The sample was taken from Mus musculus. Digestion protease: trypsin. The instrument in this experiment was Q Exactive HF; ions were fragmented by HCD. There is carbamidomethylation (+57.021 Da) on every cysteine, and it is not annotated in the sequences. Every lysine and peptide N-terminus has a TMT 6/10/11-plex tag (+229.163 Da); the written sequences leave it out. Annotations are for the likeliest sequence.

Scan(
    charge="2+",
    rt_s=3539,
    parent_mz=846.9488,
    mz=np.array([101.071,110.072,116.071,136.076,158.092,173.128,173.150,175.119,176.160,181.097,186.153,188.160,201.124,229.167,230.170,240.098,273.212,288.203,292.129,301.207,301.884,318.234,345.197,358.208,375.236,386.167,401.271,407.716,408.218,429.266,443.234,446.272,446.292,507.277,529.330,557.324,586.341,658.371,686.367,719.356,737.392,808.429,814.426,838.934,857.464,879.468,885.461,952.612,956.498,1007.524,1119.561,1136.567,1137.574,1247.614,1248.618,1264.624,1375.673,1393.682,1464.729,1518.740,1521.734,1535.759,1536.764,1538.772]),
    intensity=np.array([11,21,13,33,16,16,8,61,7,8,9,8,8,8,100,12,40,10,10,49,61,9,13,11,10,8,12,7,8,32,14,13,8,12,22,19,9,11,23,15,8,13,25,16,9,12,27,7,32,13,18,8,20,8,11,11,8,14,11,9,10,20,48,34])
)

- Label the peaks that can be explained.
  175.119  y1
288.203  y2
375.236  y3
446.272  y4
737.392  y6
808.429  y7
879.468  y8
1007.524  y9
1136.567  y10
1264.624  y11
301.207  b1
429.266  b2
557.324  b3
686.367  b4
814.426  b5
885.461  b6
956.498  b7
1119.561  b8
1247.614  b9
158.092  y1-NH3
358.208  y3-NH3
273.212  a1
401.271  a2
529.330  a3
658.371  a4
857.464  a6
173.128  int(SL-CO)
201.124  int(SL)
292.129  int(YQ)
386.167  int(QQE)
101.071  immonium Q
136.076  immonium Y
230.170  intact tag
1248.618  b9 M+1

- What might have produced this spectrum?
  AQQEQAAYQASLR
ID confidence: 0.99